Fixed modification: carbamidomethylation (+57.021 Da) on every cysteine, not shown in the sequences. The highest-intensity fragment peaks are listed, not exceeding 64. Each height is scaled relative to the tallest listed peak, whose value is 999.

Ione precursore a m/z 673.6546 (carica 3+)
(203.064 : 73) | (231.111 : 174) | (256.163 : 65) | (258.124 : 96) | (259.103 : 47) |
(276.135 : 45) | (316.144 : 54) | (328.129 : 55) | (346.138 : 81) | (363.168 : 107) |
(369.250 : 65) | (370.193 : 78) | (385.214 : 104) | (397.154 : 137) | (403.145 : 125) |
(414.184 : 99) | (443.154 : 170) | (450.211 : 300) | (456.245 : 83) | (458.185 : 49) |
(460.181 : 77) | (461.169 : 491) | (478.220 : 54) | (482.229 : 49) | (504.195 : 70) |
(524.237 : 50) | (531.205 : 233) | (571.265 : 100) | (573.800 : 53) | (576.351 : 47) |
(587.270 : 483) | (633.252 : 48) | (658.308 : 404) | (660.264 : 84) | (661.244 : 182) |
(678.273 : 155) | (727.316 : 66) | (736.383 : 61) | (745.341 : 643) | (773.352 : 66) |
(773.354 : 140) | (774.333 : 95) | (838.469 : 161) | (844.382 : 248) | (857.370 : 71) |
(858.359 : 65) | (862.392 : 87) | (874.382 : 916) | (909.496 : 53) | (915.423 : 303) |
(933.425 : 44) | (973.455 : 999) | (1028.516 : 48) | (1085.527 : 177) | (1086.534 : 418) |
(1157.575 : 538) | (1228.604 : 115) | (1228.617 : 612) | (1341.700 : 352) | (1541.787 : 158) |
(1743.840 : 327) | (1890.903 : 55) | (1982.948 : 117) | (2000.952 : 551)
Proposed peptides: {"QFSDAELAAIVESAHSMGR": "99%"}
Modified residues: none | Error: -5.3 ppm | Share of listed intensity explained: 69% | Protein match: Imidazolonepropionase-related amidohydrolase (CCNA_00302, A0A0H3C5L3) | Protein positions: 229-247 | Species: Caulobacter vibrioides
Fragment matches:
450.211 y4
587.270 y5
658.308 y6
745.341 y7
874.382 y8
973.455 y9
1086.534 y10
1157.575 y11
1228.604 y12
1341.700 y13
1541.787 y15
1743.840 y17
1890.903 y18
276.135 b2
363.168 b3
678.273 b6
862.392 b8
933.425 b9
857.370 y8-NH3
478.220 y9-H2O++
258.124 b2-H2O
259.103 b2-NH3
346.138 b3-NH3
460.181 b4-H2O
461.169 b4-NH3
660.264 b6-H2O
661.244 b6-NH3
773.352 b7-H2O
774.333 b7-NH3
844.382 b8-H2O
915.423 b9-H2O
1028.516 b10-H2O
203.064 internal-SD
369.250 internal-LAAI
403.145 internal-SDAE

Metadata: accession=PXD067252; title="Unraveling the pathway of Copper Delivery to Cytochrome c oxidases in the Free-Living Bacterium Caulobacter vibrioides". The sample was obtained from Caulobacter vibrioides NA1000. Recorded for this sample: strain: NA1000; material: whole cells. Digestion protease: trypsin. The spectra were recorded on timsTOF Pro.